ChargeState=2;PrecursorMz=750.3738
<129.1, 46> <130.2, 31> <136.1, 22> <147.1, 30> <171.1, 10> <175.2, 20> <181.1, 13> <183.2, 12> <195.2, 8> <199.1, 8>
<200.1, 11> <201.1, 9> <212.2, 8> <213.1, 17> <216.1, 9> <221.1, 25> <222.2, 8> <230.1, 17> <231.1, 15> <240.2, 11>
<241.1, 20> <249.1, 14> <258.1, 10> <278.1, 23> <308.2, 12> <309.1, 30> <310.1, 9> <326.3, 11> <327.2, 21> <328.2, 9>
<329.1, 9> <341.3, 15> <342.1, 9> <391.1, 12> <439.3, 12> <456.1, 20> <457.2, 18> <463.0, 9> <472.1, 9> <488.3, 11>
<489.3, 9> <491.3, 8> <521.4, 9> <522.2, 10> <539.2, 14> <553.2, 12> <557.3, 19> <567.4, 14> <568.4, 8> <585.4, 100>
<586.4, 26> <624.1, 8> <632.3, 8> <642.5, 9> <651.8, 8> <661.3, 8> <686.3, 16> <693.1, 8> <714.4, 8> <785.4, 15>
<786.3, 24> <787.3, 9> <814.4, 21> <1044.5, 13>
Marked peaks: y1-H2O 129.1, y1 147.1, a2 171.1, b2-H2O 181.1, b2 199.1, y2 278.1, b3-H2O 309.1, b3 327.2, y3 391.1, b4-NH3 439.3, b4 456.1, y4 488.3, b5-H2O 539.2, b5 557.3, y5 585.4, y5 M+1 586.4, b6 686.3, y7 814.4, y9 1044.5
Candidates, best first:
1. (-17.03)-QSQETETKPPIMK	0.99
PTMs: ammonia loss on the N-terminus
Molecular formula: C64H106N16O23S
Calculated monoisotopic mass: 1498.7337 Da
Mass error: -0.5 ppm
Bond coverage: 10 of 12
Protein match: Zinc finger protein 638 (Znf638, Q61464)
Protein's organism: Mus musculus

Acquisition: Organism of origin: Mus musculus. Conditions of this sample: material: spinal cord lysate; extract: SDS-PAGE gel slice, in-gel trypsin digest. The data come from Orbitrap Fusion Lumos. Fragment masses are of low resolution, good to about 0.5 m/z.